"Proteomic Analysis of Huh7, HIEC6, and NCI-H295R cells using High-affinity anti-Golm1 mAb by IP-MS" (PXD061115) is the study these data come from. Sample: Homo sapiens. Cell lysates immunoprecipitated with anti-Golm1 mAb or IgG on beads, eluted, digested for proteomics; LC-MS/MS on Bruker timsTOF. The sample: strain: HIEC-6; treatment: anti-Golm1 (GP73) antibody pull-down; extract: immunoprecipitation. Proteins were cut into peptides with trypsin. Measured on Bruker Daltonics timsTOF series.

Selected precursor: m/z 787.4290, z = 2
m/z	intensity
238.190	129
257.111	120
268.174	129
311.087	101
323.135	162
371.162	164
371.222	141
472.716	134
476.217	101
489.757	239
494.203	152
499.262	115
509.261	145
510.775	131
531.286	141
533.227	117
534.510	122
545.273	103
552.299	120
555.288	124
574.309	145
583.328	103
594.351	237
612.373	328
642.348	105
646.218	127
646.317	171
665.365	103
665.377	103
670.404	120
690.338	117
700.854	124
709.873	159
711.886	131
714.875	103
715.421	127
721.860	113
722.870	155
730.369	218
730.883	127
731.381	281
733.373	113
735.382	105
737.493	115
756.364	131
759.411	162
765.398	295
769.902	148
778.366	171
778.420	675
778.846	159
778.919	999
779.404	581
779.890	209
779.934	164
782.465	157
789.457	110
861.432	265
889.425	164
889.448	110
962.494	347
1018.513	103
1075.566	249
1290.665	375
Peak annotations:
- y4, 531.286
- b5-H2O, 594.351
- b5, 612.373
- y12++, 709.873
- y6, 733.373
- prec-H2O++, 778.420
- prec-NH3++, 778.919
- y7, 861.432
- y8, 962.494
- y9, 1075.566
- y11, 1290.665
Interpretation: [Acetyl]-LKNTLTQTTENLR
How sure: moderate
Other candidates: LK[Acetyl]NTLTQTTENLR (very weak)
Protein match: Desmoplakin (DSP, P15924)
Residues: 1412-1424
Observed mass: 1572.843 Da